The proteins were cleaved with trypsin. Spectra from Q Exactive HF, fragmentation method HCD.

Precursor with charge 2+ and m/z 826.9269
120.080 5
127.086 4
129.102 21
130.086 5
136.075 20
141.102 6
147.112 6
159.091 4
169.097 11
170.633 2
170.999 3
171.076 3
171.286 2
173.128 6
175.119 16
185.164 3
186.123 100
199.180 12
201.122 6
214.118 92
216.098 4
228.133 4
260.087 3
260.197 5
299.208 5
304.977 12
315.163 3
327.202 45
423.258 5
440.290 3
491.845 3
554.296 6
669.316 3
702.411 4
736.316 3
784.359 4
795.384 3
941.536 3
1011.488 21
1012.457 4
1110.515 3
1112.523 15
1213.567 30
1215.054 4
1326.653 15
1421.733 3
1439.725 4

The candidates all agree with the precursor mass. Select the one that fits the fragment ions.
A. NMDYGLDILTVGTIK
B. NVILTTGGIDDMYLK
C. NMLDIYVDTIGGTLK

Result: B, NVILTTGGIDDMYLK. Matched b and y ions: 2 for A, 14 for B and 2 for C.

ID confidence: 99%
Peak assignments: 186.123 is a2, 214.118 is b2, 327.202 is b3, 1213.567 is y11, 129.102 is y1-H2O, 1011.488 is y9, 136.075 is Imm-Y, 1112.523 is y10, 1326.653 is y12, 554.296 is y4, 147.112 is y1, 299.208 is a3, 260.197 is y2, 423.258 is y3, 130.086 is y1-NH3, 784.359 is y6, 1439.725 is y13, 216.098 is internal-TGG, 228.133 is internal-GGI, 1421.733 is y13-H2O, 440.290 is b4, 669.316 is y5